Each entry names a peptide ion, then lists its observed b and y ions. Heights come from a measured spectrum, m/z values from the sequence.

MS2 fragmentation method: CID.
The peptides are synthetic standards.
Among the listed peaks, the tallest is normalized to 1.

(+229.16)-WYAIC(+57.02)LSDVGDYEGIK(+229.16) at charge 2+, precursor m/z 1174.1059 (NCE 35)
> m/z 376.28 intensité 0.23 "y1"
> m/z 416.25 intensité 0.18 "b1"
> m/z 489.36 intensité 0.07 "y2"
> m/z 546.38 intensité 0.31 "y3"
> m/z 555.31 intensité 0.01 "y8^2"
> m/z 579.31 intensité 0.31 "b2"
> m/z 650.35 intensité 0.52 "b3"
> m/z 656.34 intensité 0.01 "y10^2"
> m/z 675.42 intensité 0.10 "y4"
> m/z 763.43 intensité 0.52 "b4"
> m/z 838.49 intensité 0.97 "y5"
> m/z 923.46 intensité 0.35 "b5"
> m/z 953.51 intensité 0.10 "y6"
> m/z 1010.54 intensité 0.49 "y7"
> m/z 1036.55 intensité 0.31 "b6"
> m/z 1109.60 intensité 1.00 "y8"
> m/z 1123.58 intensité 0.33 "b7"
> m/z 1224.63 intensité 0.19 "y9"
> m/z 1238.61 intensité 0.91 "b8"
> m/z 1311.66 intensité 0.40 "y10"
> m/z 1337.68 intensité 0.42 "b9"
> m/z 1394.70 intensité 0.06 "b10"
> m/z 1424.75 intensité 0.19 "y11"
> m/z 1509.72 intensité 0.55 "b11"
> m/z 1584.78 intensité 0.40 "y12"
> m/z 1672.79 intensité 0.06 "b12"
> m/z 1697.86 intensité 0.14 "y13"
> m/z 1768.90 intensité 0.15 "y14"
> m/z 1801.83 intensité 0.14 "b13"
> m/z 1858.85 intensité 0.03 "b14"
> m/z 1931.96 intensité 0.13 "y15"
> m/z 1971.94 intensité 0.12 "b15"

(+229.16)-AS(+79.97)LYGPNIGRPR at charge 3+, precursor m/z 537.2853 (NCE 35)
> m/z 175.12 intensité 0.05 "y1"
> m/z 214.64 intensité 0.01 "y3^2"
> m/z 243.15 intensité 0.03 "y4^2"
> m/z 272.17 intensité 0.11 "y2"
> m/z 299.69 intensité 0.09 "y5^2"
> m/z 301.21 intensité 0.06 "b1"
> m/z 405.24 intensité 0.26 "y7^2"
> m/z 428.27 intensité 0.17 "y3"
> m/z 433.75 intensité 0.77 "y8^2"
> m/z 468.21 intensité 0.27 "b2"
> m/z 485.29 intensité 0.28 "y4"
> m/z 515.28 intensité 1.00 "y9^2"
> m/z 571.83 intensité 0.97 "y10^2"
> m/z 581.29 intensité 0.10 "b3"
> m/z 598.38 intensité 0.05 "y5"
> m/z 655.32 intensité 0.04 "y11^2"
> m/z 669.84 intensité 0.22 "b10^2"
> m/z 712.42 intensité 0.03 "y6"
> m/z 718.37 intensité 0.10 "b11^2"
> m/z 744.35 intensité 0.20 "b4"
> m/z 801.37 intensité 0.10 "b5"
> m/z 809.47 intensité 0.03 "y7"
> m/z 898.43 intensité 0.03 "b6"
> m/z 1012.47 intensité 0.04 "b7"

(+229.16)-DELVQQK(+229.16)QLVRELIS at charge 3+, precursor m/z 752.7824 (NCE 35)
> m/z 345.20 intensité 0.44 "b1"
> m/z 474.24 intensité 0.37 "b2"
> m/z 587.32 intensité 0.44 "b3"
> m/z 617.36 intensité 0.25 "y5"
> m/z 650.39 intensité 0.37 "b7^2"
> m/z 657.92 intensité 0.19 "y9^2"
> m/z 686.39 intensité 0.56 "b4"
> m/z 714.42 intensité 1.00 "b8^2"
> m/z 716.43 intensité 0.25 "y6"
> m/z 721.95 intensité 0.12 "y10^2"
> m/z 770.96 intensité 0.50 "b9^2"
> m/z 785.98 intensité 0.19 "y11^2"
> m/z 814.45 intensité 0.19 "b5"
> m/z 820.49 intensité 0.50 "b10^2"
> m/z 829.51 intensité 0.25 "y7"
> m/z 835.51 intensité 0.19 "y12^2"
> m/z 892.05 intensité 0.56 "y13^2"
> m/z 898.54 intensité 0.12 "b11^2"
> m/z 942.51 intensité 0.31 "b6"
> m/z 956.58 intensité 0.81 "y14^2"
> m/z 957.57 intensité 0.37 "y8"
> m/z 963.06 intensité 0.25 "b12^2"
> m/z 1019.61 intensité 0.75 "b13^2"

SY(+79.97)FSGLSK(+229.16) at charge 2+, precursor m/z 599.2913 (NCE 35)
> m/z 331.07 intensité 0.24 "b2"
> m/z 376.28 intensité 0.35 "y1"
> m/z 434.26 intensité 0.02 "y6^2"
> m/z 463.31 intensité 1.00 "y2"
> m/z 478.14 intensité 0.21 "b3"
> m/z 555.78 intensité 0.05 "y7^2"
> m/z 565.17 intensité 0.13 "b4"
> m/z 576.39 intensité 0.21 "y3"
> m/z 622.19 intensité 0.05 "b5"
> m/z 633.41 intensité 0.25 "y4"
> m/z 720.45 intensité 0.25 "y5"
> m/z 735.27 intensité 0.38 "b6"
> m/z 822.31 intensité 0.27 "b7"
> m/z 867.51 intensité 0.30 "y6"

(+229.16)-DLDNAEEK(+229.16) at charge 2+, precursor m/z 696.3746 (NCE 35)
> m/z 345.20 intensité 0.21 "b1"
> m/z 376.28 intensité 0.20 "y1"
> m/z 458.28 intensité 0.08 "b2"
> m/z 505.32 intensité 0.22 "y2"
> m/z 524.28 intensité 0.02 "y7^2"
> m/z 573.31 intensité 1.00 "b3"
> m/z 634.36 intensité 0.14 "y3"
> m/z 687.35 intensité 0.51 "b4"
> m/z 705.40 intensité 0.08 "y4"
> m/z 758.39 intensité 0.09 "b5"
> m/z 819.44 intensité 0.67 "y5"
> m/z 887.43 intensité 0.16 "b6"
> m/z 934.47 intensité 0.14 "y6"
> m/z 1016.47 intensité 0.16 "b7"
> m/z 1047.55 intensité 0.17 "y7"

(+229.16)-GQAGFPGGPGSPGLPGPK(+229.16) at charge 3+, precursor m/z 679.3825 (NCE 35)
> m/z 237.17 intensité 0.01 "y2^2"
> m/z 314.21 intensité 0.17 "y4^2"
> m/z 370.75 intensité 0.01 "y5^2"
> m/z 376.28 intensité 0.09 "y1"
> m/z 447.78 intensité 0.18 "y7^2"
> m/z 473.33 intensité 0.09 "y2"
> m/z 486.29 intensité 0.02 "b3"
> m/z 491.30 intensité 0.03 "y8^2"
> m/z 519.81 intensité 0.03 "y9^2"
> m/z 530.35 intensité 0.05 "y3"
> m/z 543.31 intensité 0.02 "b4"
> m/z 568.34 intensité 0.06 "y10^2"
> m/z 596.85 intensité 0.03 "y11^2"
> m/z 625.36 intensité 0.03 "y12^2"
> m/z 627.40 intensité 1.00 "y4"
> m/z 690.38 intensité 0.37 "b5"
> m/z 740.49 intensité 0.03 "y5"
> m/z 747.42 intensité 0.02 "y14^2"
> m/z 775.93 intensité 0.02 "y15^2"
> m/z 787.43 intensité 0.03 "b6"
> m/z 797.51 intensité 0.04 "y6"
> m/z 844.45 intensité 0.04 "b7"
> m/z 875.48 intensité 0.01 "y17^2"
> m/z 894.56 intensité 0.20 "y7"
> m/z 901.47 intensité 0.10 "b8"
> m/z 981.59 intensité 0.01 "y8"
> m/z 1055.55 intensité 0.01 "b10"
> m/z 1142.58 intensité 0.21 "b11"
> m/z 1409.74 intensité 0.06 "b14"

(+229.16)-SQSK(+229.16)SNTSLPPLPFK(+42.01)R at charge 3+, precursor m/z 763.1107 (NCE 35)
> m/z 295.18 intensité 0.01 "y4^2"
> m/z 317.20 intensité 0.02 "b1"
> m/z 345.22 intensité 0.01 "y2"
> m/z 400.24 intensité 0.02 "y6^2"
> m/z 445.26 intensité 0.05 "b2"
> m/z 448.77 intensité 0.16 "y7^2"
> m/z 488.80 intensité 0.02 "b5^2"
> m/z 492.29 intensité 0.02 "y3"
> m/z 532.29 intensité 0.03 "b3"
> m/z 545.82 intensité 0.12 "b6^2"
> m/z 589.35 intensité 0.18 "y4"
> m/z 596.34 intensité 0.12 "b7^2"
> m/z 639.86 intensité 0.81 "b8^2"
> m/z 696.40 intensité 1.00 "b9^2"
> m/z 699.89 intensité 0.03 "y12^2"
> m/z 702.43 intensité 0.04 "y5"
> m/z 744.92 intensité 0.08 "b10^2"
> m/z 793.45 intensité 0.03 "b11^2"
> m/z 799.48 intensité 0.24 "y6"
> m/z 849.99 intensité 0.08 "b12^2"
> m/z 878.52 intensité 0.04 "y13^2"
> m/z 889.55 intensité 0.01 "b4"
> m/z 896.54 intensité 0.95 "y7"
> m/z 898.52 intensité 0.13 "b13^2"
> m/z 922.04 intensité 0.06 "y14^2"
> m/z 972.05 intensité 0.02 "b14^2"
> m/z 976.58 intensité 0.01 "b5"
> m/z 986.06 intensité 0.03 "y15^2"
> m/z 1009.62 intensité 0.08 "y8"
> m/z 1057.11 intensité 0.09 "b15^2"
> m/z 1096.65 intensité 0.08 "y9"
> m/z 1197.70 intensité 0.02 "y10"
> m/z 1278.71 intensité 0.03 "b8"
> m/z 1311.74 intensité 0.01 "y11"
> m/z 1391.79 intensité 0.12 "b9"
> m/z 1398.77 intensité 0.01 "y12"

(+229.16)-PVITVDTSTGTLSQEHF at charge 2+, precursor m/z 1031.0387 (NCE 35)
> m/z 303.15 intensité 0.04 "y2"
> m/z 327.22 intensité 0.01 "b1"
> m/z 426.29 intensité 0.12 "b2"
> m/z 432.19 intensité 0.03 "y3"
> m/z 539.38 intensité 0.20 "b3"
> m/z 560.25 intensité 0.02 "y4"
> m/z 640.42 intensité 0.16 "b4"
> m/z 647.28 intensité 0.13 "y5"
> m/z 711.33 intensité 0.03 "y13^2"
> m/z 739.49 intensité 0.13 "b5"
> m/z 760.36 intensité 0.18 "y6"
> m/z 761.85 intensité 0.04 "y14^2"
> m/z 818.40 intensité 0.02 "y15^2"
> m/z 854.52 intensité 0.52 "b6"
> m/z 861.41 intensité 0.06 "y7"
> m/z 867.93 intensité 0.20 "y16^2"
> m/z 918.43 intensité 0.11 "y8"
> m/z 948.50 intensité 1.00 "b16^2"
> m/z 955.57 intensité 0.15 "b7"
> m/z 1019.48 intensité 0.02 "y9"
> m/z 1042.60 intensité 0.08 "b8"
> m/z 1106.51 intensité 0.05 "y10"
> m/z 1143.65 intensité 0.07 "b9"
> m/z 1200.67 intensité 0.06 "b10"
> m/z 1207.56 intensité 0.26 "y11"
> m/z 1301.71 intensité 0.11 "b11"
> m/z 1322.59 intensité 0.12 "y12"
> m/z 1414.80 intensité 0.09 "b12"
> m/z 1421.65 intensité 0.06 "y13"
> m/z 1501.83 intensité 0.10 "b13"
> m/z 1522.70 intensité 0.12 "y14"
> m/z 1629.89 intensité 0.06 "b14"
> m/z 1635.79 intensité 0.05 "y15"
> m/z 1734.85 intensité 0.01 "y16"
> m/z 1758.93 intensité 0.20 "b15"